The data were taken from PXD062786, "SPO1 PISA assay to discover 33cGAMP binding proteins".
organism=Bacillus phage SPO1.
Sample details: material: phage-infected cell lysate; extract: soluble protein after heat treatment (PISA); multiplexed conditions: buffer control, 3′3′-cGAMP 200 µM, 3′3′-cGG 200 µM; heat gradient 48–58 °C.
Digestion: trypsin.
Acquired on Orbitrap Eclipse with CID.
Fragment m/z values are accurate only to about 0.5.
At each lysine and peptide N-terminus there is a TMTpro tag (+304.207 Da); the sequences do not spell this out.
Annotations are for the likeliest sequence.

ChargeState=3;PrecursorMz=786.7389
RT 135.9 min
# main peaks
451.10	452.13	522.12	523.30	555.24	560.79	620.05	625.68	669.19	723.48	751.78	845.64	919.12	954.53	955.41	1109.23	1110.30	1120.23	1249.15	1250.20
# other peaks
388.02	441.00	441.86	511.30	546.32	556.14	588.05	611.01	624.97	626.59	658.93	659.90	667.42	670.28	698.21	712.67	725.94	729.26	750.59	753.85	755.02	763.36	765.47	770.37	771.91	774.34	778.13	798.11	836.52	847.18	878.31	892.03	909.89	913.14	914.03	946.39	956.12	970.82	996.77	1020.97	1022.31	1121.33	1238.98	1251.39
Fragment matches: 451.10 = y1; 452.13 = y1 iso1; 522.12 = y2; 523.30 = y2 iso1; 555.24 = y7 2+; 560.79 = b7 2+; 620.05 = y8 2+; 625.68 = b8 2+; 669.19 = y3; 670.28 = y3 iso1; 723.48 = b10 2+; 729.26 = b4; 798.11 = y4; 845.64 = b12 2+; 892.03 = b5; 913.14 = y5; 919.12 = b13 2+; 954.53 = b14 2+; 1109.23 = y7; 1120.23 = b7; 1121.33 = b7 iso1; 1249.15 = b8; 1250.20 = b8 iso1
Plausible peptides:
- SSYSYEVEPVDEFAK [almost certain, 99%]
Modified residues: only the fixed ones
Calculated monoisotopic mass: 2357.1924 Da
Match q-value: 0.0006
Protein match: Gp32.6 (32.6, B6V2K3)
Location: 2-16